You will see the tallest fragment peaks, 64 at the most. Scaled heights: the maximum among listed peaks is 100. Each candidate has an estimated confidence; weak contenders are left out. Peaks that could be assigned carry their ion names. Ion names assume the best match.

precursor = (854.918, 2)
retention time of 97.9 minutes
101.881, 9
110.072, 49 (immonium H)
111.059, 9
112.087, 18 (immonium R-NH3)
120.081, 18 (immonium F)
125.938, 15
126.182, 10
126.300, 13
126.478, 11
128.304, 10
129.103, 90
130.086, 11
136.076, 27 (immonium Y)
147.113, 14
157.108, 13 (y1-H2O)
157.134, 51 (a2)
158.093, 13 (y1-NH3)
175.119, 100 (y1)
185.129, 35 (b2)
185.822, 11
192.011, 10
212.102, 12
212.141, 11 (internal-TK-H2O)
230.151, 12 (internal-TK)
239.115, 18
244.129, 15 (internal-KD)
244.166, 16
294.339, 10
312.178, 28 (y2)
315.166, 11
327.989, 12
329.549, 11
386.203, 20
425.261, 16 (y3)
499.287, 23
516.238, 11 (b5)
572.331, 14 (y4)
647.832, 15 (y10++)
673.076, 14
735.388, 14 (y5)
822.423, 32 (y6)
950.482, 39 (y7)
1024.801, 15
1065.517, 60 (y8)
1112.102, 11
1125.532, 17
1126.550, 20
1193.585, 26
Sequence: ALDDTKDQSYFLHR 99%
Modifications: none; Calculated mass: 1707.8216 Da; Explained intensity: 57%; Source protein: tRNA-specific 2-thiouridylase MnmA (mnmA, Q7U387); Protein positions: 150-163; Order not shown by the fragments: A1-L2

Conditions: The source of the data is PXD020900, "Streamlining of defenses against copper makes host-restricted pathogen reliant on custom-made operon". This sample is of Bordetella bronchiseptica origin. Sample conditions: material: cells; medium: Stainer-Scholte medium. Cleavage enzyme: trypsin. Instrument of acquisition: Q Exactive.